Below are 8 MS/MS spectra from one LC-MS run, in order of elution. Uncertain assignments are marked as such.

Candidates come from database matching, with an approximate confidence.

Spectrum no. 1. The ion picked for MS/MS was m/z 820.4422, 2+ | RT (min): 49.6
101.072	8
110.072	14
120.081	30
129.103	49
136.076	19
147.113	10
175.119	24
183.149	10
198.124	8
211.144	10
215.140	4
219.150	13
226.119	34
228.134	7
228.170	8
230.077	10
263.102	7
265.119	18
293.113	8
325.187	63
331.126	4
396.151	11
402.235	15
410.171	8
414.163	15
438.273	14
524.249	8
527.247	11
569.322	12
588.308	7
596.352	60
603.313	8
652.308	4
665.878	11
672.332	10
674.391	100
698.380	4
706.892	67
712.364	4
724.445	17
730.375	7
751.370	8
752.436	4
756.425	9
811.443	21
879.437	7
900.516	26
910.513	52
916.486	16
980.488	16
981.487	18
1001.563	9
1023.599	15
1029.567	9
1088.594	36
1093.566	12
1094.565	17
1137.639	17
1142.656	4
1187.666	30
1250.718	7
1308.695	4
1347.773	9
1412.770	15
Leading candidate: EYPLNIGEKPPQVR, probability 99%
Formula: C74H118N20O22
Share of listed intensity explained: 44%
Cleavages seen: 8 of 13
Source protein: FERM domain-containing protein 4B (FRMD4B, Q9Y2L6)
Position in protein: 465-478
Interpreted peaks:
101.07  Q immonium
136.08  Y immonium
175.12  y1
265.12  a2
293.11  b2
325.19  int. PLN
438.27  int. PLNI
569.32  y10(2+)
596.35  y5
665.88  y12-NH3(2+)
674.39  y12(2+)
712.36  b6-H2O
724.45  y6
730.38  b6
811.44  precursor-H2O(2+)
910.51  y8
1023.60  y9
1137.64  y10
1250.72  y11
1347.77  y12

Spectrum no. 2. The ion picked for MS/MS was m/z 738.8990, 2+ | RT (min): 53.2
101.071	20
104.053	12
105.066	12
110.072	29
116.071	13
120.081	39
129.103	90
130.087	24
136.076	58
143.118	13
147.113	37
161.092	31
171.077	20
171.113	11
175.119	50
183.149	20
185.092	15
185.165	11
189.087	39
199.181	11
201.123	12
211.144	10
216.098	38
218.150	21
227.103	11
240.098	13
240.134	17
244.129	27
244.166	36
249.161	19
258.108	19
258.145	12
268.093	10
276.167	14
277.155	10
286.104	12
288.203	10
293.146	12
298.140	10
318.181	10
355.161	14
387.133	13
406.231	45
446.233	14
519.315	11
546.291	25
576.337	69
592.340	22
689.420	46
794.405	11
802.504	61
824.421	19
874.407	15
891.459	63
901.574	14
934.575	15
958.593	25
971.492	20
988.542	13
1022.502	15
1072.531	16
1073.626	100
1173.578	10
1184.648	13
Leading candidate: TSSQN[Deamidated]GVLLGISTAK, probability 99%
Formula: C62H109N17O24
Share of listed intensity explained: 48%
Cleavages seen: 11 of 14
Source protein: Laminin subunit alpha-1 (LAMA1, P25391)
Position in protein: 2922-2936
Interpreted peaks:
101.07  Q immonium
129.10  y1-H2O
130.09  y1-NH3
147.11  y1
161.09  a2
171.08  b2-H2O
189.09  b2
201.12  y2-NH3
218.15  y2
240.13  int. GIS-H2O
258.11  b3-H2O
258.15  int. GIS
406.23  y4
519.32  y5
576.34  y6
592.34  y12-H2O(2+)
689.42  y7
802.50  y8
901.57  y9
958.59  y10
1073.63  y11
1184.65  y12-NH3

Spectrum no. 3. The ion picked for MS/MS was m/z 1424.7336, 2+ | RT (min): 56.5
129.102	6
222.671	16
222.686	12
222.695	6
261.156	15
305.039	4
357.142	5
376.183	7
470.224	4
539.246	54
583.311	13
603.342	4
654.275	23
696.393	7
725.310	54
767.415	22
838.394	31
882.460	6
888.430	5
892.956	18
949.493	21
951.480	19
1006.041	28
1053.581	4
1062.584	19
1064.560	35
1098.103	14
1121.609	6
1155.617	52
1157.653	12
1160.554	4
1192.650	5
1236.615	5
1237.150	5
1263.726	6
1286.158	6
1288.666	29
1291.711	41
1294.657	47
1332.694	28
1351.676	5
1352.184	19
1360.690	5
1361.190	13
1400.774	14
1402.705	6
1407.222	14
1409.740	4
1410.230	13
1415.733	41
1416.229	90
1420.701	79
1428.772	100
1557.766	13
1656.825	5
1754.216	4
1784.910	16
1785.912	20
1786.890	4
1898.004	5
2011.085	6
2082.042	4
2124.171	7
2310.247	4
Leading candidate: SPGQLQRPTGVAVHPSGDIIIADYDNK, probability 98%
Formula: C124H198N36O41
Share of listed intensity explained: 85%
Cleavages seen: 16 of 26
Source protein: Tripartite motif-containing protein 2 (TRIM2, Q9C040)
Position in protein: 529-555
Interpreted peaks:
129.10  y1-H2O
261.16  y2
357.14  int. PSGD
376.18  y3
470.22  int. PSGDI
539.25  y4
583.31  int. PSGDII
654.28  y5
725.31  y6
767.42  b7
838.39  y7
892.96  b18(2+)
949.49  b19(2+)
951.48  y8
1006.04  b20(2+)
1053.58  b21-H2O(2+)
1062.58  b21(2+)
1064.56  y9
1098.10  b22(2+)
1121.61  b11
1155.62  b23(2+)
1192.65  b12
1236.62  y11
1237.15  b24(2+)
1263.73  a13
1286.16  b25-NH3(2+)
1291.71  b13
1294.66  b25(2+)
1332.69  y25(2+)
1351.68  b26(2+)
1400.77  a14
1402.71  y13-H2O
1415.73  precursor-H2O(2+)
1416.23  precursor-NH3(2+)
1420.70  y13
1428.77  b14
1557.77  y14
1656.83  y15
1784.91  b18
1785.91  b18 13C
1898.00  b19
2011.09  b20
2082.04  y20
2124.17  b21
2310.25  b23

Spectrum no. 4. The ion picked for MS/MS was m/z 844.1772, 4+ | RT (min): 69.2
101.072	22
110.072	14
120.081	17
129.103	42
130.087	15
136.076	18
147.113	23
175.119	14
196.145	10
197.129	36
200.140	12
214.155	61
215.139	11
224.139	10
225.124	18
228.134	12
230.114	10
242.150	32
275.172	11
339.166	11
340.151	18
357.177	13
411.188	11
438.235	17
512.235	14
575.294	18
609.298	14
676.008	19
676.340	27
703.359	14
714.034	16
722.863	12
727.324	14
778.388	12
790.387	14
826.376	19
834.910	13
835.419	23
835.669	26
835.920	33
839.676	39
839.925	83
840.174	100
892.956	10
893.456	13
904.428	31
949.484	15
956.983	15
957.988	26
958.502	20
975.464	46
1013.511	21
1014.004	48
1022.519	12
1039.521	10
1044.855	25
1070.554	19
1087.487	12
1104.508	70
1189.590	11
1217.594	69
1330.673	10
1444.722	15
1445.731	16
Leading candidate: QLDATTDEKKETVTQLQNIIEANSQHYQK, probability 99%
Formula: C143H233N41O53
Share of listed intensity explained: 79%
Cleavages seen: 15 of 28
Source protein: GRIP and coiled-coil domain-containing protein 2 (GCC2, Q8IWJ2)
Position in protein: 204-232
Interpreted peaks:
101.07  a1
110.07  H immonium
129.10  y1-H2O
130.09  y1-NH3
136.08  Y immonium
147.11  y1
200.14  int. NI-CO
214.16  a2
224.14  b2-H2O
225.12  b2-NH3
228.13  int. NI
230.11  int. TQ
242.15  b2
275.17  y2
339.17  b3-H2O
340.15  b3-NH3
357.18  b3
411.19  b4-NH3
438.24  y3
512.24  b5-NH3
575.29  y4
609.30  y10(2+)
703.36  y5
722.86  y12(2+)
727.32  b7-H2O
790.39  y6
835.92  b15-H2O(2+)
839.68  precursor-H2O(4+)
839.93  precursor-NH3(4+)
840.17  precursor-NH3(4+) 13C
892.96  b16-NH3(2+)
893.46  b16-NH3(2+) 13C
904.43  y7
956.98  b17-NH3(2+)
957.99  y16(2+)
975.46  y8
1013.51  b18-H2O(2+)
1014.00  b18-NH3(2+)
1022.52  b18(2+)
1044.86  y27(3+)
1087.49  y9-NH3
1104.51  y9
1217.59  y10
1330.67  y11
1444.72  y12
1445.73  y12 13C

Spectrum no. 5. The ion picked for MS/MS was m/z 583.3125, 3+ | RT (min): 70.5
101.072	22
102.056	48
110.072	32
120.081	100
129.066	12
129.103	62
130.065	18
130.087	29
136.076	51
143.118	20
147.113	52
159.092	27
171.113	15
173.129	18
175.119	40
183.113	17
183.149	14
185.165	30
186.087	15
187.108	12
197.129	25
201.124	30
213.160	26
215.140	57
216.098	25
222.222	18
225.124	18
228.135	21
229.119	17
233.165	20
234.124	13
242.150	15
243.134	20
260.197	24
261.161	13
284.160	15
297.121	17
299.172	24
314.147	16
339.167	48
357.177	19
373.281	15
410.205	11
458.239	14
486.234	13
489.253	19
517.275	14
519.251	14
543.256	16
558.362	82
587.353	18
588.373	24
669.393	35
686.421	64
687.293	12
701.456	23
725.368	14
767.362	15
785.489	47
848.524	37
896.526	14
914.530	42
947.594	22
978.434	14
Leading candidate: ELNFGSSVEVQGQLIK, probability 99%
Formula: C77H126N20O26
Share of listed intensity explained: 58%
Cleavages seen: 9 of 15
Source protein: Asparaginyl-tRNA synthetase (NARS2, Q96I59)
Position in protein: 85-100
Interpreted peaks:
101.07  Q immonium
102.06  a1
120.08  F immonium
129.10  y1-H2O
130.09  y1-NH3
147.11  y1
186.09  int. QG
187.11  int. SV
201.12  int. VE-CO
215.14  a2
225.12  b2-H2O
228.14  int. LN
229.12  int. VE
242.15  int. QL
243.13  b2
260.20  y2
299.17  int. GQL
314.15  int. QGQ
339.17  b3-H2O
357.18  b3
373.28  y3
486.23  b4-H2O
543.26  b5-H2O
558.36  y5
669.39  y6-NH3
686.42  y6
785.49  y7
896.53  y8-H2O
914.53  y8

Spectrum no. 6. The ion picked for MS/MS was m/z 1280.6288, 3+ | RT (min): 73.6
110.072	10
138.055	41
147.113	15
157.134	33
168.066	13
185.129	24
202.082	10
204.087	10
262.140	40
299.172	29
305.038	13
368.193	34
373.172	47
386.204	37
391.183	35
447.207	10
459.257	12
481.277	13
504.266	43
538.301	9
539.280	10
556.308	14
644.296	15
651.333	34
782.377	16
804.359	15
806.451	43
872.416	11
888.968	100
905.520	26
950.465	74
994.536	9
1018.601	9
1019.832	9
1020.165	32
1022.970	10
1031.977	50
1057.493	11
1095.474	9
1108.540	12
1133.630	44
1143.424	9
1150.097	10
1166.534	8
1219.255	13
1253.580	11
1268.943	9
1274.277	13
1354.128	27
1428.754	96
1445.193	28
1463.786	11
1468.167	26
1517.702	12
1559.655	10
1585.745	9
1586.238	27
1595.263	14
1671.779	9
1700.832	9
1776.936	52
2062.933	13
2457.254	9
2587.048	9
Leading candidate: AINSLGIHVLDSSRPTDPLSHSSNSSSEPAMFIEDK at M+1, probability 80%; else AINSLGIHVLDSSRPTDPLSHSSN[Deamidated]SSSEPAMFIEDK, probability 10%
Either deamidation, or the instrument picked a heavier isotope.
Source protein: ATPase WRNIP1 (WRNIP1, Q96S55)
Position in protein: 392-427
Interpreted peaks for the leading candidate:
110.07  H immonium
147.11  y1
157.13  a2
185.13  b2
202.08  int. NS
262.14  y2
299.17  b3
368.19  b4-H2O
373.17  y3-H2O
386.20  b4
391.18  y3
447.21  int. PAMF
481.28  b5-H2O
504.27  y4
538.30  b6-H2O
539.28  b6-NH3
556.31  b6
651.33  y5
782.38  y6
806.45  b8
888.97  b17(2+)
905.52  b9
950.47  y8
1018.60  b10
1022.97  y19-H2O(2+)
1031.98  y19(2+)
1133.63  b11
1166.53  y10
1253.58  y11
1274.28  precursor-H2O(3+)
1445.19  b28(2+)
1463.79  b14
1585.75  y29(2+)
1586.24  b31-NH3(2+)
1776.94  b17
2062.93  y19

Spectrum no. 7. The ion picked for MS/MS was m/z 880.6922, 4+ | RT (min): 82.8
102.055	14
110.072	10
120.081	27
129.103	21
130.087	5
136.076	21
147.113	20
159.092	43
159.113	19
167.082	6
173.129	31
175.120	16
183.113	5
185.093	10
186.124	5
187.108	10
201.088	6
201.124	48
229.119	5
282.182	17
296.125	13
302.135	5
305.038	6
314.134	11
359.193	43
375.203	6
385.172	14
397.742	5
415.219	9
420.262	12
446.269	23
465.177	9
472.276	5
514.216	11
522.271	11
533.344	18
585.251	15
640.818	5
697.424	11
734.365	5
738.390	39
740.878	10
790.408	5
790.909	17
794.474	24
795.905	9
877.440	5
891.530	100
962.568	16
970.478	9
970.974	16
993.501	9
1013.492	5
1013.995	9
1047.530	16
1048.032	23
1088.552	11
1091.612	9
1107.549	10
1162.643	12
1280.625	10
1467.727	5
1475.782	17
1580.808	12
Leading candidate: ISVDEALQHPYINVWYDPSEAEAPPPKIPDK at M+1, probability 90%
Formula: C162H240N38O50
Share of listed intensity explained: 82%
Cleavages seen: 17 of 30
Source protein: Mitogen-activated protein kinase 8 (MAPK8, P45983)
Position in protein: 310-340
Interpreted peaks:
102.06  E immonium
110.07  H immonium
129.10  y1-H2O
130.09  y1-NH3
136.08  Y immonium
147.11  y1
159.09  W immonium
159.11  int. SV-CO
167.08  int. PS-H2O
173.13  a2
183.11  b2-H2O
185.09  int. PS
187.11  int. SV
201.09  int. EA
201.12  b2
282.18  b3-H2O
296.13  int. PSE-H2O
302.14  int. SVD
314.13  int. PSE
359.19  y3
385.17  int. PSEA
397.74  y7(2+)
415.22  b4
420.26  int. PPPK
446.27  y8(2+)
465.18  int. WYD
472.28  y4
514.22  int. PSEAE
533.34  int. PPPKI
585.25  int. PSEAEA
697.42  y6
738.39  y14(2+)
740.88  b13(2+)
790.41  b14(2+)
790.91  b14(2+) 13C
794.47  y7
795.91  y15(2+)
877.44  y16(2+)
891.53  y8
962.57  y9
970.48  y17(2+)
970.97  y17(2+) 13C
993.50  b9
1013.49  b17-H2O(2+)
1014.00  b17-H2O(2+) 13C
1091.61  y10
1162.64  y11
1475.78  y14

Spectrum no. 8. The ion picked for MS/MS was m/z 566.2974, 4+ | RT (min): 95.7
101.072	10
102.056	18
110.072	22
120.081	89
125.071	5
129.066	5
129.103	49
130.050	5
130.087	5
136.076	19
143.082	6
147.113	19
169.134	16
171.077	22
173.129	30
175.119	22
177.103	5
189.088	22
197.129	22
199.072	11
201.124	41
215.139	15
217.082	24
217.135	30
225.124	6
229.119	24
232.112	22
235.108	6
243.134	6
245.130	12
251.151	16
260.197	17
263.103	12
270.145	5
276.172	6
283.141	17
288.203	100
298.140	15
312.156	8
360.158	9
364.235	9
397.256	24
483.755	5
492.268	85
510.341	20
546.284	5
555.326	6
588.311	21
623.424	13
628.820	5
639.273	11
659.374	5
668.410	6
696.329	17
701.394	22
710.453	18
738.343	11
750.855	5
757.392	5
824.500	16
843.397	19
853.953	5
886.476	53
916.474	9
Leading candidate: N[Deamidated]TVEIFKFEEAENSLLHLK, probability 90%
Formula: C103H160N24O33
Share of listed intensity explained: 33%
Cleavages seen: 8 of 18
Source protein: Serum paraoxonase/arylesterase 2 (PON2, Q15165)
Position in protein: 138-156
Interpreted peaks:
102.06  E immonium
110.07  H immonium
120.08  F immonium
129.10  y1-H2O
130.09  y1-NH3
147.11  y1
189.09  a2
199.07  b2-H2O
217.08  b2
260.20  y2
298.14  b3-H2O
364.24  int. LLH
397.26  y3
510.34  y4
623.42  y5
710.45  y6
824.50  y7

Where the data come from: The material is from Homo sapiens. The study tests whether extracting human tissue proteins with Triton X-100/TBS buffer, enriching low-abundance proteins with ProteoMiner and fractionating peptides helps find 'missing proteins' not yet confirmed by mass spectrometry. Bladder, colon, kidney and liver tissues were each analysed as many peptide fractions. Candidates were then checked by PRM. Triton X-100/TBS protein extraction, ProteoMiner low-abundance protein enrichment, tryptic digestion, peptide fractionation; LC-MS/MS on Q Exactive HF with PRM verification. Recorded for this sample: material: kidney tissue; method: LC-MS/MS, Q Exactive HF. The protein sample was treated with trypsin for digestion. Fragmented using HCD.